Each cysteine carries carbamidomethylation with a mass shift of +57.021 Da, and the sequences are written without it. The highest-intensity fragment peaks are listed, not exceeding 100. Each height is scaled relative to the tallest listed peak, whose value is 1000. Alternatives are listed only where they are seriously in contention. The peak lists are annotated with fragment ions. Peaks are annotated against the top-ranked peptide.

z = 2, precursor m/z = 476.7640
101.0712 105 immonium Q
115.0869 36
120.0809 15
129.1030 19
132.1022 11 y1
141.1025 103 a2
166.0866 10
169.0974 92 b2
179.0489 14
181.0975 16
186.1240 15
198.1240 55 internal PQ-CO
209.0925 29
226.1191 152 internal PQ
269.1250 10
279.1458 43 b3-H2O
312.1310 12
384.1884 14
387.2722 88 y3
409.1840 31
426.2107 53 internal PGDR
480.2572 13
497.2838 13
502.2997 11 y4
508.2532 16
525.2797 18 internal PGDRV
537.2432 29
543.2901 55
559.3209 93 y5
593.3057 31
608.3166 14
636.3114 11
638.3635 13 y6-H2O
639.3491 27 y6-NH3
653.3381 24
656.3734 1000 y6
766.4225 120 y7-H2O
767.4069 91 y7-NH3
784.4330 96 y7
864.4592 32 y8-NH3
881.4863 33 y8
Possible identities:
* APQPGDRVL (0.99)
Modifications: none
Monoisotopic mass: 951.5138 Da
Precursor error: -0.3 ppm
Intensity explained: 84%
Bonds covered: 7 of 8
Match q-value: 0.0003
Protein's organism: Caenorhabditis elegans
Observed mass: 951.513 Da
Order taken from the database: R7-V8

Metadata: Derived from Caenorhabditis elegans. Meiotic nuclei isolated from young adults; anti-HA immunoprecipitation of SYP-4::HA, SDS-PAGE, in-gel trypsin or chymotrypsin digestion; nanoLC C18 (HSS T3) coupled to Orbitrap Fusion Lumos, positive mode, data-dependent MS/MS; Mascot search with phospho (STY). The sample: strain: syp-4::ha(ie29); gfp::cosa-1(meIs8); genotype: HA-tagged SYP-4, GFP-tagged COSA-1; material: meiotic nuclei from germline; time: young adult (48 hours after L1); medium: peptone-enriched nematode growth medium with E. coli OP50; treatment: bait: anti-HA antibody (SYP-4::HA); extract: anti-HA immunoprecipitation, in-gel digestion. The sample was digested using chymotrypsin.